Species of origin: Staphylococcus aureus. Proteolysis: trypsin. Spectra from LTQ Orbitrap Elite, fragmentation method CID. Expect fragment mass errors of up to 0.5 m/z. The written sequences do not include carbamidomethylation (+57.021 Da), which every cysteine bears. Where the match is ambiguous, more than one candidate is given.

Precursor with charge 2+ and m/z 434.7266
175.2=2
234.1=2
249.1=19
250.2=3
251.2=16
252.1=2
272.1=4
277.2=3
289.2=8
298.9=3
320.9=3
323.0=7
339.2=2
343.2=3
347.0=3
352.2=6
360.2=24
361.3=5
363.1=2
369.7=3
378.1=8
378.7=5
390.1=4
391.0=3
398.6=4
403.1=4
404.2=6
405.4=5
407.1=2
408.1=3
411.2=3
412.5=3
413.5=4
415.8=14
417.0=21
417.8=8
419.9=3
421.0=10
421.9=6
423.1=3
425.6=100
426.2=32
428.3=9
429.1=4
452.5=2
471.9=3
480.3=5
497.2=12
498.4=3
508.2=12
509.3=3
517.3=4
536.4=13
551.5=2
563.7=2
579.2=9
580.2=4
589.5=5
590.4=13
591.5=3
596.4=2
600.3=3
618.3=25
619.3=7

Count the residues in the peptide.
Peptide length = 7 residues.

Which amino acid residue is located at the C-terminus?
R, arginine.

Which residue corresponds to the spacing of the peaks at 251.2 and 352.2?
Subtraction gives 101.0, which matches the residue mass of threonine (T) (101.0).

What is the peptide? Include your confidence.
LHTNPMR (prob. 98%)

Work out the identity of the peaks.
425.6: precursor-H2O++, 618.3: y5+, 251.2: b2+, 289.2: y2-NH3+, 619.3: y5+ iso1, 352.2: b3+, 517.3: y4+, 600.3: y5-H2O+, 175.2: y1+

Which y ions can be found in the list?
y1, y4 and y5.